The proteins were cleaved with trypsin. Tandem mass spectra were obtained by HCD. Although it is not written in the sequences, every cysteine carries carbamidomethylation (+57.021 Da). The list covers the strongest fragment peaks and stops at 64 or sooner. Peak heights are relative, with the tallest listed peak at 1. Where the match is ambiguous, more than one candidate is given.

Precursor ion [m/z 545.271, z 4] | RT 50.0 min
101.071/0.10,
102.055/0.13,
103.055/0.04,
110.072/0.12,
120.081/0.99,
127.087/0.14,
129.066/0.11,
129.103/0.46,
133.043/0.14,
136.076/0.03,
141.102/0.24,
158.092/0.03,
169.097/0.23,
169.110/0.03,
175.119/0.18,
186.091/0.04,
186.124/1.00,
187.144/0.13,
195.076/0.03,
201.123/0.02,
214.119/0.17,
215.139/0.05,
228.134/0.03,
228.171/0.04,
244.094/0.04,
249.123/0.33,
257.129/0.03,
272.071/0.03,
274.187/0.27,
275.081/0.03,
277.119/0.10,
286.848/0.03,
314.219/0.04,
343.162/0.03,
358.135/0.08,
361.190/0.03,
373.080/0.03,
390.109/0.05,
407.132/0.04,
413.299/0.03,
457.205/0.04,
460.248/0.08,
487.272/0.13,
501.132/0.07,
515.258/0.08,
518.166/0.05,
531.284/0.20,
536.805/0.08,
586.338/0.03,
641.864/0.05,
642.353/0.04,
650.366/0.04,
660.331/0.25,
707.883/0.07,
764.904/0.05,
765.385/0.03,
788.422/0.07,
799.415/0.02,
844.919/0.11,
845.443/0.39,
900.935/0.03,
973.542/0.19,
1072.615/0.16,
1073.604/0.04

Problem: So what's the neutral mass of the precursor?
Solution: Mass (neutral) 2177.055 Da, computed as (m/z − 1.00728) × 4.

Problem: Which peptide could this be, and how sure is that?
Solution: NVFECNDQVVKGKEAGEVR
Certainty: very strong, 99%
Other contenders: none close

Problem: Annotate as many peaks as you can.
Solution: 101.071: immonium Q | 102.055: immonium E | 120.081: immonium F | 129.066: internal-AG | 133.043: immonium C(cam) | 158.092: y1-NH3 | 175.119: y1 | 186.124: a2 | 214.119: b2 | 228.134: internal-QV | 228.171: internal-VK | 244.094: internal-DQ | 249.123: internal-FE-CO | 274.187: y2 | 275.081: internal-CN | 277.119: internal-FE | 314.219: internal-KGK | 343.162: internal-DQV | 358.135: internal-NDQ | 361.190: b3 | 390.109: internal-CND | 457.205: internal-NDQV | 460.248: y4 | 487.272: y9++ | 518.166: internal-CNDQ | 531.284: y5 | 536.805: y10++ | 586.338: y11++ | 641.864: y12-NH3++ | 650.366: y12++ | 660.331: y6 | 707.883: y13++ | 764.904: y14++ | 788.422: y7 | 844.919: y15++ | 845.443: y8 | 900.935: y16-NH3++ | 973.542: y9 | 1072.615: y10

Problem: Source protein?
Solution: Integrin alpha-M (ITGAM, P11215), residues 634 to 652.

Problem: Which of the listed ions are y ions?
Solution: y1, y2, y4, y5, y6, y7, y8, y9, y10, y11, y12, y13, y14 and y15.

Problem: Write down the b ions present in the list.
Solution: b2 and b3.

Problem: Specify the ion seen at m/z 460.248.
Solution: Identity of m/z 460.248: y4 - the last 4 residues (GEVR), charge 1+.